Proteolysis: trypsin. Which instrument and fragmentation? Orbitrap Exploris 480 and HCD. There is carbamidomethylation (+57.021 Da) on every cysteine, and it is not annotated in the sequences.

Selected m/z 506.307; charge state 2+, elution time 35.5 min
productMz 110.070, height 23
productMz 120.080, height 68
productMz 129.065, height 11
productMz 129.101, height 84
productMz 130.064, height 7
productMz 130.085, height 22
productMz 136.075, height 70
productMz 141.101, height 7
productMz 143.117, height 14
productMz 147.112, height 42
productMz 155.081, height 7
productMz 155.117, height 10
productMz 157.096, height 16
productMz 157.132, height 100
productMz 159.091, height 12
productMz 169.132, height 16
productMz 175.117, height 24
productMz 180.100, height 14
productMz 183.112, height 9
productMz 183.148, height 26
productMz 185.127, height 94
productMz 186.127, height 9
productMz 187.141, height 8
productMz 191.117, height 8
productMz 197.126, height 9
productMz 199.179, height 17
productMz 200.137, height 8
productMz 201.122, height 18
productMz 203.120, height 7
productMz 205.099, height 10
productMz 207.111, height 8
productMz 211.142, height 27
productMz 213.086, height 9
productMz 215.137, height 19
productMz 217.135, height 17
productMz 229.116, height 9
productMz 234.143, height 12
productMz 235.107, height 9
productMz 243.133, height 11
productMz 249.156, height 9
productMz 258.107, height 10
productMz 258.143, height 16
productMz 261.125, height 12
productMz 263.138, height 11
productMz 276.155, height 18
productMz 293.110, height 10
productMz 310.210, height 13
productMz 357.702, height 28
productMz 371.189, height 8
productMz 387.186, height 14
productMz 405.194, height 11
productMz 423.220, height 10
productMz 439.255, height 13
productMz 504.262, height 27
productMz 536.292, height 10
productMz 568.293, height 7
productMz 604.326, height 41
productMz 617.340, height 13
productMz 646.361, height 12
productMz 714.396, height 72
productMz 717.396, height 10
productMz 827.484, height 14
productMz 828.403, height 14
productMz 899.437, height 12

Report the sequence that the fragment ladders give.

The precursor, m/z 506.307 with charge state 2+, has neutral mass 1010.599 Da.

y series, reading in from the C-terminus, initial value water plus a proton (19.018):
y1 147.112: +128.094 = K
y2 276.155: +129.043 = E
y3 405.194: +129.039 = E
y4 504.262: +99.068 = V
y5 617.340: +113.078 = L/I
y6 714.396: +97.056 = P
y7 827.484: +113.088 = L/I
From the last y ion to the intact peptide (MH+): 184.12 = a gap (could be A + L/I, in either order)

What the steps support is {184.12}LPLVEEK; they leave the rest open. Each L may be isoleucine.

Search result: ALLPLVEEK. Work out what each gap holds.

AL accounts for the 184.12 gap (calc. 184.121).
The peptide's calculated mass is 1010.601 Da.

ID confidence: 0.99
Peak labels:
mz,ion
129.101,y1-H2O
130.085,y1-NH3
147.112,y1
157.132,a2
185.127,b2
258.143,y2-H2O
276.155,y2
310.210,int. PLV
357.702,y6(2+)
387.186,y3-H2O
405.194,y3
504.262,y4
568.293,int. PLVEE
617.340,y5
714.396,y6
827.484,y7